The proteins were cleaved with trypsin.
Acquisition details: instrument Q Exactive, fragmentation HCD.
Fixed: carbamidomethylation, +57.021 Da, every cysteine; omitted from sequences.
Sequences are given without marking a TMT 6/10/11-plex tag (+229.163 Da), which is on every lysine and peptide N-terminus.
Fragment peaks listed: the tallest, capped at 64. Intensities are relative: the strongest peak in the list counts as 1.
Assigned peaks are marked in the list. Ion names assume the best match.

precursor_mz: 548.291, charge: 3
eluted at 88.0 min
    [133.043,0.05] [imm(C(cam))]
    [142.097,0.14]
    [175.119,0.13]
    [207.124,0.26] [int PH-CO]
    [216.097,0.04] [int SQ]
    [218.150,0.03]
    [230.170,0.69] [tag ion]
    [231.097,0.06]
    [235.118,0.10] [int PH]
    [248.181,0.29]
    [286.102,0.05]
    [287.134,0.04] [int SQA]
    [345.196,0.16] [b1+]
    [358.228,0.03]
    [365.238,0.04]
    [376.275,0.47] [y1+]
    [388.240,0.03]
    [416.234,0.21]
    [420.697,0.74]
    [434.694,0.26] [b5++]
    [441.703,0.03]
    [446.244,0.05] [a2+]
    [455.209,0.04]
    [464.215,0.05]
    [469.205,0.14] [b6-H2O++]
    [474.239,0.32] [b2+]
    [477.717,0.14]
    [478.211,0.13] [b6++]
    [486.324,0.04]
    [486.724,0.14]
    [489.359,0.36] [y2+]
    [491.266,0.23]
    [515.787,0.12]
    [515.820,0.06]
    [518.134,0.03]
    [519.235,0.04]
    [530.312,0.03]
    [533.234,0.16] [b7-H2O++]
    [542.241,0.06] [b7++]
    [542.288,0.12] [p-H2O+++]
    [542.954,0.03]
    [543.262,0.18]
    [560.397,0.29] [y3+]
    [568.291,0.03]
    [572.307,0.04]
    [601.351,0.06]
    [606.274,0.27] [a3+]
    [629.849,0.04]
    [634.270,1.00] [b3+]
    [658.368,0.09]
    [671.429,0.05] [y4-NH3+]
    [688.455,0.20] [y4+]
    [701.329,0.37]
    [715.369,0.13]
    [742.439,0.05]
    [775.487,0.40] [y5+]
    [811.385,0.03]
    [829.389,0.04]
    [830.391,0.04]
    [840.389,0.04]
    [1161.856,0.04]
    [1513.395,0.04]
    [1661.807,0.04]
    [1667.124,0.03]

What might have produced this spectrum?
{"DECPHSQALK": "firm"}

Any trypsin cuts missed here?
No, none.

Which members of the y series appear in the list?
y1, y2, y3, y4 and y5.

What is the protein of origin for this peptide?
Anterior gradient protein 2 homolog (AGR2, O95994), residues 79 to 88.

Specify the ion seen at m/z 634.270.
The ion observed at m/z 634.270 is b3+. It represents the first 3 residues (DEC), charge 1+.